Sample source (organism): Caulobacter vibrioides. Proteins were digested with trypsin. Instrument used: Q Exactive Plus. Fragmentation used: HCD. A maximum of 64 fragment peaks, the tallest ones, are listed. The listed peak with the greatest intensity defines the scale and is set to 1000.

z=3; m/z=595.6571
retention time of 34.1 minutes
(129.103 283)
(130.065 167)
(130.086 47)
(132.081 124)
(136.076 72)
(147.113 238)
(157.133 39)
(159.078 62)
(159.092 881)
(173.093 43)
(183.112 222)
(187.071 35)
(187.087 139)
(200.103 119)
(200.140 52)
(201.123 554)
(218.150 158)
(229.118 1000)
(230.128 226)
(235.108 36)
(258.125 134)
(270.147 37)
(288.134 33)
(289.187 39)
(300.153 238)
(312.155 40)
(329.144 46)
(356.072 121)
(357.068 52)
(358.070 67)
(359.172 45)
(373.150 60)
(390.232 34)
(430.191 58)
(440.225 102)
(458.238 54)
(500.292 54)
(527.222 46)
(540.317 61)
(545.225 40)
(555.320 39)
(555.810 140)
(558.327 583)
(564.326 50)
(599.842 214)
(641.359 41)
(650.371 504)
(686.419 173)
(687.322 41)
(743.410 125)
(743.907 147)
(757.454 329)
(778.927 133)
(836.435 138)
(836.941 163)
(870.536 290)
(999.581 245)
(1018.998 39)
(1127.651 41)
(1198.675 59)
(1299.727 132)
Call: IDAWTAQELAKPATAAK
Est. probability: 99%
Theoretical neutral mass: 1783.9468 Da
Error: +1.5 ppm
Explained intensity: 85%
Bonds covered: 15 of 16
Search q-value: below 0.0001
Stretches of unproven order: P12-A13
Fragment assignments:
  129.103 y1-18
  130.086 y1-17
  147.113 y1
  159.092 imm(W)
  173.093 TA internal
  187.071 DA internal
  200.103 AQ internal
  200.140 y2-18
  201.123 a2
  218.150 y2
  229.118 b2
  230.128 AW-28 internal
  258.125 AW internal
  270.147 PAT internal
  288.134 WT internal
  289.187 y3
  300.153 b3
  329.144 AQE internal
  359.172 AWT internal
  373.150 DAW internal
  390.232 y4
  430.191 TAQE internal
  500.292 y10(2+)
  540.317 y6-18
  555.320 y11-18(2+)
  555.810 y11-17(2+)
  558.327 y6
  564.326 y11(2+)
  599.842 y12(2+)
  641.359 y13-18(2+)
  650.371 y13(2+)
  686.419 y7
  743.410 y14(2+)
  743.907 y14(2+) iso1
  757.454 y8
  778.927 y15(2+)
  836.435 y16(2+)
  836.941 y16(2+) iso1
  870.536 y9
  999.581 y10
  1127.651 y11
  1198.675 y12
  1299.727 y13